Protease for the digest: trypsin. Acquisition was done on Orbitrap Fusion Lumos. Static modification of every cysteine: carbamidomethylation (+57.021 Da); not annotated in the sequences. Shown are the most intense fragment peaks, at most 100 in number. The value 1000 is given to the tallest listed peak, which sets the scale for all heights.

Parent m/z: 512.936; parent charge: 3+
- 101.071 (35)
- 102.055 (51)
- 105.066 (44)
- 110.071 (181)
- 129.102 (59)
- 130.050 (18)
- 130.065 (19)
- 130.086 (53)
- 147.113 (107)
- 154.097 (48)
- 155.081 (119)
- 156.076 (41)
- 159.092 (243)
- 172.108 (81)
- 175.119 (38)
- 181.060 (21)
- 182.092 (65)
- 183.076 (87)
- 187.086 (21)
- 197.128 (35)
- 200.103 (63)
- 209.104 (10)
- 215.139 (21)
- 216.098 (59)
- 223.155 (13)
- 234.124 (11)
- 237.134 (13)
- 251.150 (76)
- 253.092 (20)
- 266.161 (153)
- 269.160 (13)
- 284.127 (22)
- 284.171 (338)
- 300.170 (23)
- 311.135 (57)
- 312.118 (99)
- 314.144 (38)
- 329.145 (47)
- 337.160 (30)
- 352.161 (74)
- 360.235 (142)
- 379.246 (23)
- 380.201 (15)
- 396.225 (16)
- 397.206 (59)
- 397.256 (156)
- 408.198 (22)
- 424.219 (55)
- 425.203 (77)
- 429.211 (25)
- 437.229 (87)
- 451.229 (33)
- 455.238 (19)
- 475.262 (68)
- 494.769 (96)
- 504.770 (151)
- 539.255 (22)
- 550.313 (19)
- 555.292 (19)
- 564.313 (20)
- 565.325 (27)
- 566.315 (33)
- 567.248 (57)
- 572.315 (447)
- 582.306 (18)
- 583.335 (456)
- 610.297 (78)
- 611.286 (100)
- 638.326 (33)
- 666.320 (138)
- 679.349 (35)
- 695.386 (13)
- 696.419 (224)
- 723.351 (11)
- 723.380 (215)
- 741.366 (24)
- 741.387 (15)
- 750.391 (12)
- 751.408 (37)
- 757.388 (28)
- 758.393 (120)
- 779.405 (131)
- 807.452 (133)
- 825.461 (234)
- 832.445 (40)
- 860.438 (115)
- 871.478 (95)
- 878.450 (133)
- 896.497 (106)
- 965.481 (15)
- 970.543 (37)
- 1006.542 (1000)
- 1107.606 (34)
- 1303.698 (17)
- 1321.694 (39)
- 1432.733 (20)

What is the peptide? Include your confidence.
* SQVDHVIWPDGKR - near certain

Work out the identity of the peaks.
y1 at 175.119, y3 at 360.235, y4 at 475.262, y5 at 572.315, y6 at 758.393, y7 at 871.478, y8 at 970.543, y9 at 1107.606, y11 at 1321.694, b2 at 216.098, b5 at 567.248, b5 2+ at 284.127, b6 at 666.320, b7 at 779.405, b8 at 965.481, y3-NH3 2+ at 172.108, y5-NH3 at 555.292, y6-NH3 at 741.366, y11-H2O at 1303.698, y12-NH3 at 1432.733, a5 at 539.255, a6 at 638.326, a7 at 751.408, int(VDH) at 352.161, int(VDHV) at 451.229, imm(Q) at 101.071, imm(H) at 110.071, imm(W) at 159.092

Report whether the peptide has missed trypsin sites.
Yes: after K12 (1 in all).

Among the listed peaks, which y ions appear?
y1, y3, y4, y5, y6, y7, y8, y9 and y11.

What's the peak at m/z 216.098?
m/z 216.098 is due to b2, that is, the first 2 residues (SQ), charge 1+.

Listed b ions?
b2, b5, b6, b7 and b8.